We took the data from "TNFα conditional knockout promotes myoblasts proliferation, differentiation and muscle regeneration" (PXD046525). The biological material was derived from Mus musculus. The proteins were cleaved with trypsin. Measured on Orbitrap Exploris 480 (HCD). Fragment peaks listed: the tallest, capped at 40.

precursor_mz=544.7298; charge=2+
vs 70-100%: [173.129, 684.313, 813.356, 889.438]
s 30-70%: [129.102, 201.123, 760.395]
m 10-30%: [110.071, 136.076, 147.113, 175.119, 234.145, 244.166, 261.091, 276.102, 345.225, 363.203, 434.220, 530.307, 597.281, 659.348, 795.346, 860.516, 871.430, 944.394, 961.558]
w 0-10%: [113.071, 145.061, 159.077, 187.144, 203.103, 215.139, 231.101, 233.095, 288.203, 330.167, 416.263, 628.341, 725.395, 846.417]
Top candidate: SGMESYC(cam)VR - almost certain
Modified residues: carbamidomethylation on C7
Chemical formula: C43H69N13O16S2
Precursor mass error: +2.2 ppm
Matched intensity: 34%
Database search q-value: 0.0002
Source protein: T-complex protein 1 subunit delta (Cct4, P80315)
Protein positions: 444-452
Neutral mass: 1087.445 Da
Order not fixed by the main ion series: S1-G2, C7-V8
Annotated peaks: 684.313 y5, 813.356 y6, 136.076 Imm-Y, 175.119 y1, 597.281 y4, 795.346 y6-H2O, 434.220 y3, 276.102 b3, 944.394 y7, 145.061 b2